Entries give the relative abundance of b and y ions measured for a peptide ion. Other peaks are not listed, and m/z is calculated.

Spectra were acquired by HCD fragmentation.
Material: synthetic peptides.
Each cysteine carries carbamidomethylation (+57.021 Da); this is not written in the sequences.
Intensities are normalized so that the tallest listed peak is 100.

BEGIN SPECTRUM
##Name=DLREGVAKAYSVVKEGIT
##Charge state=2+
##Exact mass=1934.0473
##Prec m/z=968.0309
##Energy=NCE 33
| m/e | rel_int (%) | Ion |
| :-: | :-: | :-: |
| 120.066 | 2 | y1 |
| 229.118 | 2 | b2 |
| 233.150 | 3 | y2 |
| 385.219 | 11 | b3 |
| 419.214 | 2 | y4 |
| 470.764 | 9 | b9^2+ |
| 514.262 | 8 | b4 |
| 547.309 | 47 | y5 |
| 552.296 | 6 | b10^2+ |
| 571.283 | 3 | b5 |
| 595.812 | 7 | b11^2+ |
| 645.346 | 19 | b12^2+ |
| 646.377 | 14 | y6 |
| 670.352 | 20 | b6 |
| 694.880 | 17 | b13^2+ |
| 741.389 | 29 | b7 |
| 745.445 | 4 | y7 |
| 758.928 | 39 | b14^2+ |
| 823.449 | 70 | b15^2+ |
| 832.477 | 5 | y8 |
| 851.960 | 100 | b16^2+ |
| 853.975 | 2 | y16^2+ |
| 869.484 | 27 | b8 |
| 908.502 | 96 | b17^2+ |
| 910.517 | 29 | y17^2+ |
| 940.521 | 16 | b9 |
| 995.541 | 2 | y9 |
| 1066.578 | 3 | y10 |
| 1103.584 | 14 | b10 |
| 1190.616 | 8 | b11 |
| 1289.685 | 19 | b12 |
| 1388.753 | 20 | b13 |
END SPECTRUM

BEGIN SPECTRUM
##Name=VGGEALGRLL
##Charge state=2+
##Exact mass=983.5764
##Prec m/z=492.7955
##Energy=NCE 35
| m/e | rel_int (%) | Ion |
| :-: | :-: | :-: |
| 132.102 | 9 | y1 |
| 157.097 | 19 | b2 |
| 214.119 | 14 | b3 |
| 245.186 | 6 | y2 |
| 286.200 | 2 | y5^2+ |
| 343.161 | 5 | b4 |
| 401.287 | 2 | y3 |
| 414.198 | 2 | b5 |
| 458.309 | 56 | y4 |
| 571.393 | 46 | y5 |
| 584.304 | 2 | b7 |
| 642.430 | 65 | y6 |
| 740.405 | 3 | b8 |
| 771.472 | 10 | y7 |
| 828.494 | 34 | y8 |
| 885.515 | 100 | y9 |
END SPECTRUM

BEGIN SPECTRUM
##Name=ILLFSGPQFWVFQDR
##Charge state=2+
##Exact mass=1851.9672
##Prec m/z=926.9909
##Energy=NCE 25
| m/e | rel_int (%) | Ion |
| :-: | :-: | :-: |
| 175.119 | 14 | y1 |
| 227.175 | 89 | b2 |
| 290.146 | 7 | y2 |
| 340.259 | 37 | b3 |
| 418.204 | 11 | y3 |
| 487.328 | 3 | b4 |
| 565.273 | 40 | y4 |
| 611.804 | 18 | y9^2+ |
| 631.381 | 2 | b6 |
| 640.315 | 8 | y10^2+ |
| 664.341 | 25 | y5 |
| 683.831 | 4 | y11^2+ |
| 757.365 | 17 | y12^2+ |
| 813.907 | 13 | y13^2+ |
| 850.421 | 39 | y6 |
| 997.489 | 25 | y7 |
| 1003.561 | 8 | b9 |
| 1125.548 | 3 | y8 |
| 1222.600 | 67 | y9 |
| 1279.622 | 73 | y10 |
| 1366.654 | 100 | y11 |
| 1513.722 | 44 | y12 |
| 1626.806 | 16 | y13 |
END SPECTRUM

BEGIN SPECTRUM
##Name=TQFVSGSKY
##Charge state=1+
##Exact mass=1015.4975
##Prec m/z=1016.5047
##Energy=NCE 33
| m/e | rel_int (%) | Ion |
| :-: | :-: | :-: |
| 230.114 | 100 | b2 |
| 310.176 | 17 | y2 |
| 377.182 | 88 | b3 |
| 397.208 | 9 | y3 |
| 454.230 | 20 | y4 |
| 476.250 | 12 | b4 |
| 541.262 | 56 | y5 |
| 563.282 | 5 | b5 |
| 620.304 | 3 | b6 |
| 640.330 | 20 | y6 |
| 707.336 | 4 | b7 |
| 787.398 | 24 | y7 |
| 835.431 | 4 | b8 |
| 915.457 | 2 | y8 |
END SPECTRUM

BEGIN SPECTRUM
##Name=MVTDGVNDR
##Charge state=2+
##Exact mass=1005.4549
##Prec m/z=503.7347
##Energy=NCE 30
| m/e | rel_int (%) | Ion |
| :-: | :-: | :-: |
| 175.119 | 8 | y1 |
| 231.116 | 28 | b2 |
| 332.164 | 4 | b3 |
| 388.680 | 3 | y7^2+ |
| 404.189 | 7 | y3 |
| 438.215 | 1 | y8^2+ |
| 503.257 | 12 | y4 |
| 560.279 | 32 | y5 |
| 675.306 | 20 | y6 |
| 776.353 | 100 | y7 |
| 875.422 | 11 | y8 |
END SPECTRUM

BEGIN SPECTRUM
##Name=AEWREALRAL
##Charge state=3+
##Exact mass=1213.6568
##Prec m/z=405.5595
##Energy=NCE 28
| m/e | rel_int (%) | Ion |
| :-: | :-: | :-: |
| 132.102 | 3 | y1 |
| 201.087 | 5 | b2 |
| 359.240 | 2 | y3 |
| 414.756 | 5 | y7^2+ |
| 472.324 | 4 | y4 |
| 506.770 | 2 | b8^2+ |
| 507.796 | 100 | y8^2+ |
| 543.361 | 3 | y5 |
| 572.317 | 41 | y9^2+ |
| 672.404 | 4 | y6 |
END SPECTRUM

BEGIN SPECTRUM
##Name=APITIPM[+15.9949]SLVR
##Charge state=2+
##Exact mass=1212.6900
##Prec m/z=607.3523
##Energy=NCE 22
| m/e | rel_int (%) | Ion |
| :-: | :-: | :-: |
| 169.097 | 14 | b2 |
| 175.119 | 7 | y1 |
| 282.181 | 17 | b3 |
| 383.229 | 13 | b4 |
| 496.313 | 29 | b5 |
| 523.307 | 8 | y9^2+ |
| 571.834 | 23 | y10^2+ |
| 718.392 | 100 | y6 |
| 831.476 | 13 | y7 |
| 932.523 | 35 | y8 |
| 1045.607 | 15 | y9 |
END SPECTRUM

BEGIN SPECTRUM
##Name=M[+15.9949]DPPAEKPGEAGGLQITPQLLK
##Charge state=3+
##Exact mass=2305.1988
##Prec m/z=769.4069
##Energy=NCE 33
| m/e | rel_int (%) | Ion |
| :-: | :-: | :-: |
| 147.113 | 18 | y1 |
| 260.197 | 15 | y2 |
| 263.070 | 55 | b2 |
| 299.700 | 3 | y5^2+ |
| 360.122 | 24 | b3 |
| 373.281 | 14 | y3 |
| 457.175 | 4 | b4 |
| 501.340 | 5 | y4 |
| 598.392 | 100 | y5 |
| 627.277 | 3 | b13^2+ |
| 657.255 | 3 | b6 |
| 699.440 | 59 | y6 |
| 761.435 | 15 | y15^2+ |
| 812.524 | 52 | y7 |
| 825.483 | 7 | y16^2+ |
| 940.583 | 29 | y8 |
| 974.049 | 33 | y19^2+ |
| 1022.576 | 65 | y20^2+ |
| 1053.667 | 5 | y9 |
| 1110.688 | 8 | y10 |
| 1167.710 | 11 | y11 |
| 1238.747 | 7 | y12 |
| 1366.631 | 5 | b14 |
| 1424.811 | 4 | y14 |
| 1521.864 | 30 | y15 |
END SPECTRUM